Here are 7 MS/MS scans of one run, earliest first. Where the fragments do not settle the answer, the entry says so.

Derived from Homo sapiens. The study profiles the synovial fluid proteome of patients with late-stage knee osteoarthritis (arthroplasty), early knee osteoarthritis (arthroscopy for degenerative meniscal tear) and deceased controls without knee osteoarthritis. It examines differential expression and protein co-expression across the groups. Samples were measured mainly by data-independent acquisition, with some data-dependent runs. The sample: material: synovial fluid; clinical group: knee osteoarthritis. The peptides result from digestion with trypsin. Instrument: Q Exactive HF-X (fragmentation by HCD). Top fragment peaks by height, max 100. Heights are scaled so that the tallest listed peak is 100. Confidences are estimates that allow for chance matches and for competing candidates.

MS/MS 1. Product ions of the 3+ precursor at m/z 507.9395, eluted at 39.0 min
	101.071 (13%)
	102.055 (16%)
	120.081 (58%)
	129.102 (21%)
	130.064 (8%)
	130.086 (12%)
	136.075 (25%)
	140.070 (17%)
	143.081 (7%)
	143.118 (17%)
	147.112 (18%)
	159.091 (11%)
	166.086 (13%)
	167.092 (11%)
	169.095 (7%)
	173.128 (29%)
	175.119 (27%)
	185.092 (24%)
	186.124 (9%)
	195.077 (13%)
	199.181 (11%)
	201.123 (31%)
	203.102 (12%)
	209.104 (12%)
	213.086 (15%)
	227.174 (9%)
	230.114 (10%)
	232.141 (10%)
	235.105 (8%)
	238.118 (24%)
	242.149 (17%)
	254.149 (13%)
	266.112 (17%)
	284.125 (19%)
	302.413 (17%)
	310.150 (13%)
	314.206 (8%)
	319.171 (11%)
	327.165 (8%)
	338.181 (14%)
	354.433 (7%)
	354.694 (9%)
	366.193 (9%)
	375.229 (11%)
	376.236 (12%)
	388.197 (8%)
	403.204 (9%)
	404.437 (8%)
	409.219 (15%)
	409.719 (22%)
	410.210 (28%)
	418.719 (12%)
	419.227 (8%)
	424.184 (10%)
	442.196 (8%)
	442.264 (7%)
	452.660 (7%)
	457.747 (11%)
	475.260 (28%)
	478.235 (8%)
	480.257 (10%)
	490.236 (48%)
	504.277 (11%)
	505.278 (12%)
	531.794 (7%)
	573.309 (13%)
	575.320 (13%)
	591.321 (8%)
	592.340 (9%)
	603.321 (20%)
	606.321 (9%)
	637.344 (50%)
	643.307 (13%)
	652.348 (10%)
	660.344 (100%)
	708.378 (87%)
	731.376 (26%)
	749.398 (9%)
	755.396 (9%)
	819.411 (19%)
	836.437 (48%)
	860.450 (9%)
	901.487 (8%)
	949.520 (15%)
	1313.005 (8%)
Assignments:
m/z 101.071: imm Q
m/z 102.055: a1
m/z 136.075: imm Y
m/z 175.119: y1
m/z 203.102: a2
m/z 213.086: b2-H2O
m/z 230.114: internal-AAS
m/z 232.141: y2
m/z 284.125: b3-H2O
m/z 314.206: internal-SLL
m/z 319.171: y5²⁺
m/z 354.694: y6²⁺
m/z 410.210: y7-NH3²⁺
m/z 418.719: y7²⁺
m/z 442.196: b5-H2O
m/z 442.264: internal-SLLQ
m/z 475.260: y8²⁺
m/z 575.320: y10²⁺
m/z 637.344: y5
m/z 708.378: y6
m/z 819.411: y7-NH3
m/z 836.437: y7
m/z 949.520: y8
Peptide: ETAASLLQAGYK[Carbamidomethyl]GR
Confidence in the match: 70%

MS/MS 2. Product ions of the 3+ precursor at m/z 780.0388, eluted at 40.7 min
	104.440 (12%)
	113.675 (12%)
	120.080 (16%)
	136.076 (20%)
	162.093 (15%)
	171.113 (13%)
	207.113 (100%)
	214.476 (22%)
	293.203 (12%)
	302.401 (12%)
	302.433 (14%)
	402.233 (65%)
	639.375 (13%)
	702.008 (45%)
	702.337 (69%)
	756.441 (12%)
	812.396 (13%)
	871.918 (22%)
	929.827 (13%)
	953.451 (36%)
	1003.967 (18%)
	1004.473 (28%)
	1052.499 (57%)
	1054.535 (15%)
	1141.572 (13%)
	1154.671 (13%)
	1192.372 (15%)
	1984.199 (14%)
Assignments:
m/z 120.080: imm F
m/z 136.076: imm Y
m/z 207.113: a2
m/z 402.233: y4
m/z 871.918: y14²⁺
m/z 953.451: y15²⁺
m/z 1003.967: y16²⁺
m/z 1004.473: y16²⁺ iso1
m/z 1052.499: y17²⁺
m/z 1054.535: y9
m/z 1141.572: y10
Peptide: SFPTYC[Carbamidomethyl]QQK[Carbamidomethyl]SLEC[Carbamidomethyl]LHPGTK
Confidence in the match: 40%

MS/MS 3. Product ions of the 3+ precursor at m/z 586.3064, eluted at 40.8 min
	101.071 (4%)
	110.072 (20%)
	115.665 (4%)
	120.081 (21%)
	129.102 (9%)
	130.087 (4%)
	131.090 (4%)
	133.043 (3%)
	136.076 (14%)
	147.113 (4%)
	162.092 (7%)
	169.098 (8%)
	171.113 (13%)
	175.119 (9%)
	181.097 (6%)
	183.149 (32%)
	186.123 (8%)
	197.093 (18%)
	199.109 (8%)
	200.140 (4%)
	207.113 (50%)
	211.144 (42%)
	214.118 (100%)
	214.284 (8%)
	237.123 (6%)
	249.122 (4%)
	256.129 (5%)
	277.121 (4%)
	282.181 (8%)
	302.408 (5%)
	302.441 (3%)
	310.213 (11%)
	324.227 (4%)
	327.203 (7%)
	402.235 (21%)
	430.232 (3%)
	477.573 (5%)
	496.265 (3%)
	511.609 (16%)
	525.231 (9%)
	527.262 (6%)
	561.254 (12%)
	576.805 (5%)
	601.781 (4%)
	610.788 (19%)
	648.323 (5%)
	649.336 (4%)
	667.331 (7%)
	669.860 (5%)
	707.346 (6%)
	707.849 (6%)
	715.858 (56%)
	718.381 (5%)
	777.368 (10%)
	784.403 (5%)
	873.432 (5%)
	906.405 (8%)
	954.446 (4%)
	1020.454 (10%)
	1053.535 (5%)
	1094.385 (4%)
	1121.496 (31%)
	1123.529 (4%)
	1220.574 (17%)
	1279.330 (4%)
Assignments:
m/z 101.071: imm Q
m/z 133.043: imm C(cam)
m/z 175.119: y1
m/z 183.149: internal-IP-CO
m/z 186.123: a2
m/z 197.093: b2-NH3
m/z 211.144: internal-IP
m/z 214.118: b2
m/z 310.213: internal-PLV
m/z 324.227: internal-IPL
m/z 327.203: b3
m/z 477.573: y11³⁺
m/z 561.254: y8²⁺
m/z 601.781: y9-H2O²⁺
m/z 610.788: y9²⁺
m/z 648.323: y4
m/z 667.331: y10²⁺
m/z 707.346: y11-NH3²⁺
m/z 707.849: y11-NH3²⁺ iso1
m/z 715.858: y11²⁺
m/z 777.368: y5
m/z 906.405: y6
m/z 1020.454: y7
m/z 1121.496: y8
m/z 1220.574: y9
Peptide: VNIPLVTNEEC[Carbamidomethyl]QK[Carbamidomethyl]R
Confidence in the match: 75%

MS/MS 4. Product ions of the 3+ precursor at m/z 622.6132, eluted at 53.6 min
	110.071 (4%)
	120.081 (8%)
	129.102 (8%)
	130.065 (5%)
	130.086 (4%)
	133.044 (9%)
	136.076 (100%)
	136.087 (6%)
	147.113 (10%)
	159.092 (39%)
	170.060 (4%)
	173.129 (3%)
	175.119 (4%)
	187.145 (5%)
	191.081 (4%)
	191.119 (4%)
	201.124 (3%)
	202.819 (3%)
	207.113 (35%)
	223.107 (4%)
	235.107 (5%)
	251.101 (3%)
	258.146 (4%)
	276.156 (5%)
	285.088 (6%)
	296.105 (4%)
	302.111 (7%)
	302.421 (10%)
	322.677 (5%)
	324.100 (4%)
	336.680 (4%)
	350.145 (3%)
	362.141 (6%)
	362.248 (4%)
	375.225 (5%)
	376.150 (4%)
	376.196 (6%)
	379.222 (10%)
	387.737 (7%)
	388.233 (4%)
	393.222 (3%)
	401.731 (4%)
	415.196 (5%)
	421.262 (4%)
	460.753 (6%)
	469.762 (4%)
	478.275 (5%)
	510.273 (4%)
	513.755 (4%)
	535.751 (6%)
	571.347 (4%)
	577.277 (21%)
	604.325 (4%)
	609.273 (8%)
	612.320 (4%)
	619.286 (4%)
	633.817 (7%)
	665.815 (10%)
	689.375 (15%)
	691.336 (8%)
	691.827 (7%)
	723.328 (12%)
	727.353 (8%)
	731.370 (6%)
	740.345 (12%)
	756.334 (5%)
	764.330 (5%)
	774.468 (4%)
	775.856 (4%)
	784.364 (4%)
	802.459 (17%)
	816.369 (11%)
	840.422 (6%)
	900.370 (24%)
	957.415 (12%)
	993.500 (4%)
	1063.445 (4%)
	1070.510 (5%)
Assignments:
m/z 110.071: imm H
m/z 136.076: imm Y
m/z 159.092: imm W
m/z 173.129: internal-IS-CO
m/z 175.119: y1
m/z 201.124: internal-IS
m/z 207.113: a2
m/z 235.107: b2
m/z 376.196: y3
m/z 415.196: internal-WDI
m/z 535.751: y9²⁺
m/z 577.277: y10-CH4SO²⁺
m/z 609.273: y10²⁺
m/z 619.286: y5
m/z 633.817: y11-CH4SO²⁺
m/z 665.815: y11²⁺
m/z 723.328: y12²⁺
m/z 756.334: y6
m/z 784.364: y13-CH4SO²⁺
m/z 816.369: y13²⁺
m/z 957.415: y8
m/z 1070.510: y9
Peptide: AYWDIM[Oxidation]ISNHQN[Deamidated]SNR
Confidence in the match: 80%
Lower-ranked matches: AYWDIM[Oxidation]ISNHQ[Deamidated]NSNR (15%)

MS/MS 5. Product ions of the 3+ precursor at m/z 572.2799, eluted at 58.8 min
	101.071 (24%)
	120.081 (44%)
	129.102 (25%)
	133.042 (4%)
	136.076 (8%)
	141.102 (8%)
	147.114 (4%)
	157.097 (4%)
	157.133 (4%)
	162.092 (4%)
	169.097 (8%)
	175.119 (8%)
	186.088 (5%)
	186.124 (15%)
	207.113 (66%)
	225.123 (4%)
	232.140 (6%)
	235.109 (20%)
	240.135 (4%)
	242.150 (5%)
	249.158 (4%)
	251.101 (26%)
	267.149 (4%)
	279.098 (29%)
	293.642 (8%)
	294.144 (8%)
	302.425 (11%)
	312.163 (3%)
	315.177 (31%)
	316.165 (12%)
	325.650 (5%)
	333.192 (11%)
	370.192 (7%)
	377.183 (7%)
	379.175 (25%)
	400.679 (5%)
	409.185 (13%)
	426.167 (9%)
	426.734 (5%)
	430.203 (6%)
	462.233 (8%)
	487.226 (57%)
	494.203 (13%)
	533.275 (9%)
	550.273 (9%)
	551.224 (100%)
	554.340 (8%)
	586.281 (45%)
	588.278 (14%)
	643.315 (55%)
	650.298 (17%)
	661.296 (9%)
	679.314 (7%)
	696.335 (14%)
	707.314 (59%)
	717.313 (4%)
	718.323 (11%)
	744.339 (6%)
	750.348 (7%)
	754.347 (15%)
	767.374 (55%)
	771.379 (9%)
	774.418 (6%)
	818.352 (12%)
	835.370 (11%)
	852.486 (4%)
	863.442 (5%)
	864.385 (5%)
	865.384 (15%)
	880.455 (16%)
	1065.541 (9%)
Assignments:
m/z 101.071: imm Q
m/z 120.081: imm F
m/z 129.102: internal-GV-CO
m/z 157.097: internal-GV
m/z 175.119: y1
m/z 186.088: internal-QG
m/z 207.113: a2
m/z 232.140: y2
m/z 235.109: b2
m/z 242.150: internal-LQ
m/z 315.177: y3-CH4SO
m/z 325.650: y6²⁺
m/z 333.192: internal-FK[Carbamidomethyl]
m/z 379.175: y3
m/z 409.185: y8-H2O²⁺
m/z 430.203: y4-CH4SO
m/z 462.233: internal-FK[Carbamidomethyl]E
m/z 487.226: y5-CH4SO
m/z 494.203: y4
m/z 533.275: b9²⁺
m/z 551.224: y5
m/z 643.315: y7-CH4SO
m/z 650.298: y6
m/z 679.314: b5-NH3
m/z 696.335: b5
m/z 707.314: y7
m/z 750.348: b6-NH3
m/z 767.374: b6
m/z 771.379: y8-CH4SO
m/z 818.352: y8-NH3
m/z 835.370: y8
m/z 880.455: b7
m/z 1065.541: b9
Peptide: SFFK[Carbamidomethyl]EALQGVGDM[Oxidation]GR
Confidence in the match: 65%
Lower-ranked matches: SFFKE[Carbamidomethyl]ALQGVGDM[Oxidation]GR (5%)

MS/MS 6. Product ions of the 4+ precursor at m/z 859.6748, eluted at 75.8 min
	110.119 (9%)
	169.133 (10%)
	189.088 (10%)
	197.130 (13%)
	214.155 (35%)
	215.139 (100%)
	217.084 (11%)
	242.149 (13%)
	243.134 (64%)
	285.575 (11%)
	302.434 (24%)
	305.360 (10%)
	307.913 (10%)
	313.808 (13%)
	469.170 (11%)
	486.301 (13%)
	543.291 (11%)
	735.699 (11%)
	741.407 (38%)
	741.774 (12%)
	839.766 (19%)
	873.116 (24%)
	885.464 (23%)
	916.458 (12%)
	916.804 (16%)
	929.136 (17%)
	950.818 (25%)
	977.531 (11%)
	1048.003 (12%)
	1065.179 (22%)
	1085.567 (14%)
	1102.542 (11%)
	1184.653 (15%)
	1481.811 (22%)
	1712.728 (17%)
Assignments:
m/z 189.088: internal-ES-CO
m/z 215.139: a2
m/z 217.084: internal-ES
m/z 243.134: b2
m/z 486.301: y4
m/z 543.291: y9²⁺
m/z 741.407: y13²⁺
m/z 839.766: y23³⁺
m/z 885.464: y7
m/z 916.458: y25³⁺
m/z 1065.179: y29³⁺
m/z 1085.567: y9
m/z 1102.542: y20²⁺
m/z 1184.653: y10
m/z 1481.811: y13
Peptide: LESEETMVLEAHDAQGDVPVTVTVHDFPGK[Carbamidomethyl]K
Confidence in the match: 35%

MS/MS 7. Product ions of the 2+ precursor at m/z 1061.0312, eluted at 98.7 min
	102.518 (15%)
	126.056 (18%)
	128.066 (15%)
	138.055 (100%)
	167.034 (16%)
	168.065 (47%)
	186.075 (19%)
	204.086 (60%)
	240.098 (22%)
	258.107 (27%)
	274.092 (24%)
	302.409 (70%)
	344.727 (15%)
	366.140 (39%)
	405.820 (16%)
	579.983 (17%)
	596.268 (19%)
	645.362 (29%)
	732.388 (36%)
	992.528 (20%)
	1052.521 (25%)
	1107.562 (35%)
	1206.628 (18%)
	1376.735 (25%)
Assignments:
m/z 240.098: b2-H2O
m/z 258.107: b2
m/z 596.268: b5-H2O
m/z 732.388: y6
m/z 992.528: y8
m/z 1052.521: prec-NH3²⁺
m/z 1107.562: y9
m/z 1206.628: y10
m/z 1376.735: y12
Peptide: EQLQDMGLVDLFSPEK[Carbamidomethyl]SK
Confidence in the match: 35%